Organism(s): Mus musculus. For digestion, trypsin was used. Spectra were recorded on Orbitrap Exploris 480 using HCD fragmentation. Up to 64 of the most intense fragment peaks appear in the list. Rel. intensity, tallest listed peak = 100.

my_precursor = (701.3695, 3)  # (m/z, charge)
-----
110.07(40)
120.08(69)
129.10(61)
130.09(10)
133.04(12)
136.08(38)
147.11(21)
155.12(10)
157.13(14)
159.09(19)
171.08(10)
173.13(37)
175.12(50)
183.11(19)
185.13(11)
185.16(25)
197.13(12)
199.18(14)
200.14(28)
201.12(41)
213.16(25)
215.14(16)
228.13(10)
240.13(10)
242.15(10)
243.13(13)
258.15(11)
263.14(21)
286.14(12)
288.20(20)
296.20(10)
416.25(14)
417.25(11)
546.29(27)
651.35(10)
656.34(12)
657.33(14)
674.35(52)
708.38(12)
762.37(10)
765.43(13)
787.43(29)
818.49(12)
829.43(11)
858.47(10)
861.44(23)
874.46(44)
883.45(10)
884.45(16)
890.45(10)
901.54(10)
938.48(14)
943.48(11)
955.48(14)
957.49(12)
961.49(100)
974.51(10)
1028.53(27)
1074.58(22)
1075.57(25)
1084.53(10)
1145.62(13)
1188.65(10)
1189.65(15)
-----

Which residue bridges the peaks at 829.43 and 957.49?
The gap amounts to 128.06; the matching residue is glutamine (Q) at residue mass 128.06.

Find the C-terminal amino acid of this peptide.
Arginine, written R.

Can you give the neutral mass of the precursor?
2101.087 Da, calculated as (m/z − 1.00728) × 3.

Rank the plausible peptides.
#1 ISLEKEEQALSSLQEELR 99%

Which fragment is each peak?
157.13 int AL-CO; 173.13 a2; 175.12 y1; 183.11 b2-H2O; 185.13 int AL; 201.12 b2; 215.14 int LE-CO; 240.13 int EK-H2O; 242.15 int LQ; 243.13 int LE; 258.15 int EK; 288.20 y2; 296.20 b3-H2O; 417.25 y3; 546.29 y4; 656.34 y5-H2O; 674.35 y5; 787.43 y6; 829.43 b7; 874.46 y7; 943.48 y8-H2O; 955.48 b17-H2O++; 957.49 b8; 961.49 y8; 1028.53 b9; 1074.58 y9; 1145.62 y10

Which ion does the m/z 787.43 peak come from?
The peak at m/z 787.43 is y6: the last 6 residues (LQEELR), charge 1+.

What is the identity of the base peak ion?
Identity of m/z 961.49: y8 - the last 8 residues (SSLQEELR), charge 1+.